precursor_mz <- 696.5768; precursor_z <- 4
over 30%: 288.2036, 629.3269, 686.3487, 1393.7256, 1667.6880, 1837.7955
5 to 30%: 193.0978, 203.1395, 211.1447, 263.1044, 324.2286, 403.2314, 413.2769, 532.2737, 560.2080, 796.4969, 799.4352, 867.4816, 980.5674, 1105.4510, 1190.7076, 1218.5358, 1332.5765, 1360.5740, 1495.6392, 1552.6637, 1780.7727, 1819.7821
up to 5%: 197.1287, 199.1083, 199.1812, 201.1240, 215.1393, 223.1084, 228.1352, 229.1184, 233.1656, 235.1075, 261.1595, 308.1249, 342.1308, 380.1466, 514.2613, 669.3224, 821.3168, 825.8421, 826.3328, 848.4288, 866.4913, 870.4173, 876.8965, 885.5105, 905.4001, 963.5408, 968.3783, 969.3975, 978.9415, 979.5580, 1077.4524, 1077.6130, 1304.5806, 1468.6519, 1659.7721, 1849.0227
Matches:
1) [+57.0215]-YSHDFNFHINYGDLGFLGPEDLR (confidence 75%)
2) anything else (confidence 25%)
Measured neutral mass: 2782.278 Da
Peak annotations: 193.10 [a1]; 201.12 [int(DL-28)]; 228.14 [int(IN)]; 229.12 [int(DL)]; 233.17 [int(FL-28)]; 235.11 [int(DF-28)]; 261.16 [int(FL)]; 263.10 [int(DF)]; 288.20 [y2]; 308.12 [b2]; 342.13 [int(PED)]; 403.23 [y3]; 514.26 [y4-18]; 532.27 [y4]; 560.21 [b4]; 629.33 [y5]; 669.32 [y6-17]; 686.35 [y6]; 799.44 [y7]; 821.32 [b6]; 825.84 [b13-17^2+]; 1077.45 [a8]; 1105.45 [b8]; 1218.54 [b9]; 1304.58 [a10]; 1332.58 [b10]; 1495.64 [b11]; 1552.66 [b12]; 1667.69 [b13]; 1780.77 [b14]; 1819.78 [b15-18]; 1837.80 [b15]

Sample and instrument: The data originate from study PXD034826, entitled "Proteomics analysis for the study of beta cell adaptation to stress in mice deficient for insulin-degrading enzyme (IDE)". Source organism: Mus musculus. Experimental condition: strain: NOD; material: pancreatic islets. The protease used was trypsin. Instrument: timsTOF. These are deconvoluted peaks, so an ion of higher charge, the precursor included, can appear at its 1+ m/z.